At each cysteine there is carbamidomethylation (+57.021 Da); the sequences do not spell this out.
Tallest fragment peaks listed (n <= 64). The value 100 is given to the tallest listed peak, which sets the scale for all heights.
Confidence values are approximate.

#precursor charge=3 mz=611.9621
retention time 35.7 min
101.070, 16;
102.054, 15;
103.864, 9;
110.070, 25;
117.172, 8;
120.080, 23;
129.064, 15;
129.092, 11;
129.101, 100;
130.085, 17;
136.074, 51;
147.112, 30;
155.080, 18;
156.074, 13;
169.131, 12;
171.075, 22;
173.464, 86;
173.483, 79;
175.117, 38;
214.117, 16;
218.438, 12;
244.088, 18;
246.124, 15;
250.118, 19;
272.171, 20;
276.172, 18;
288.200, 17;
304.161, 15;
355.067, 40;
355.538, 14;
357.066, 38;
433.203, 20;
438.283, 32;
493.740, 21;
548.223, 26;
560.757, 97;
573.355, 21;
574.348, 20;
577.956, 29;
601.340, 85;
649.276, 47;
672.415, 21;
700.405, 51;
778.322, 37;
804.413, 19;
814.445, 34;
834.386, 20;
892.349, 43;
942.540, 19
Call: RPLAYVNQNETDEER - 99%
PTMs: none | Elemental formula: C76H120N24O29 | Calculated monoisotopic mass: 1832.8653 Da | Precursor error: -0.5 ppm | Matched intensity: 36% | Protein match: Synaptosomal-associated protein (ROHU_011900, A0A498LHL4) | Protein positions: 31-45
Peaks accounted for: 101.070 Q immonium | 102.054 E immonium | 136.074 Y immonium | 175.117 y1+ | 304.161 y2+ | 433.203 y3+ | 438.283 b4+ | 548.223 y4+ | 601.340 b5+ | 649.276 y5+ | 672.415 a6+ | 700.405 b6+ | 778.322 y6+ | 814.445 b7+ | 892.349 y7+

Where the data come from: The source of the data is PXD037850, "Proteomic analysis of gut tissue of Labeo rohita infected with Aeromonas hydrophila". The sample was obtained from Labeo rohita. Proteomic comparison of intestine tissue of Labeo rohita (rohu) infected with Aeromonas hydrophila versus PBS-injected controls, sampled 48 hours after challenge. Label-free discovery proteomics on four pooled samples per group, with targeted SRM validation. The digestion used trypsin. Instrument: Orbitrap Fusion; fragmentation: HCD.